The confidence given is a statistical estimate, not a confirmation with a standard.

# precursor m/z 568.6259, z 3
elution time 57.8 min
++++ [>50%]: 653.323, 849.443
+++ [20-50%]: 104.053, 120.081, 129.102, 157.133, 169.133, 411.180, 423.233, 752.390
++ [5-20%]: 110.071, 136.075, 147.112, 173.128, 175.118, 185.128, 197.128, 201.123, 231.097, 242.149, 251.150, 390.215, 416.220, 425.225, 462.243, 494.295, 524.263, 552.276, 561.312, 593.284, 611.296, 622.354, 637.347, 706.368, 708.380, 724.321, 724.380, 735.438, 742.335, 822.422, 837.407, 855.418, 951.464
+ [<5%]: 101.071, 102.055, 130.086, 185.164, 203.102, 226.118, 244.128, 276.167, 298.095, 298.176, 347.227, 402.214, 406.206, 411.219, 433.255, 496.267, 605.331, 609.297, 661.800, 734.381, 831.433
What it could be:
#1 IC(cam)HLLSMPVTEFTR [confident, 99%]
Intensity explained: 69%; Bonds covered: 11 of 13; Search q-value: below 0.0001; Neutral mass: 1702.856 Da
Peak assignments: Imm-E = 102.06, Imm-M = 104.05, Imm-H = 110.07, Imm-F = 120.08, int PV-CO = 169.13, int LS-CO = 173.13, y1 = 175.12, int PV = 197.13, int LS = 201.12, int TE-CO = 203.10, int TE = 231.10, int HL = 251.15, y2 = 276.17, int C(cam)H = 298.10, int PVT = 298.18, y3-NH3 = 406.21, b3 = 411.18, y7-H2O^2 = 416.22, y3 = 423.23, y7^2 = 425.23, a4 = 496.27, b4 = 524.26, y4 = 552.28, b5 = 637.35, y5 = 653.32, b6-H2O = 706.37, b6 = 724.38, y6-H2O = 734.38, y6 = 752.39, y7-H2O = 831.43, b7-H2O = 837.41, y7 = 849.44, b7 = 855.42

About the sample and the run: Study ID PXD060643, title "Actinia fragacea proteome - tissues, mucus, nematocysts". The sample was taken from Actinia fragacea. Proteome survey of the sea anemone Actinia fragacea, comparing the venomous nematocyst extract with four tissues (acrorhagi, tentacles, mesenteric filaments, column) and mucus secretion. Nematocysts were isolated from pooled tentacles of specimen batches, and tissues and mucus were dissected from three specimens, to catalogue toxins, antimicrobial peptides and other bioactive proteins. The sample: material: nematocysts; extract: SDT buffer protein extract, trypsin digest. Proteolytic enzyme: trypsin. Acquisition instrument: Q Exactive HF.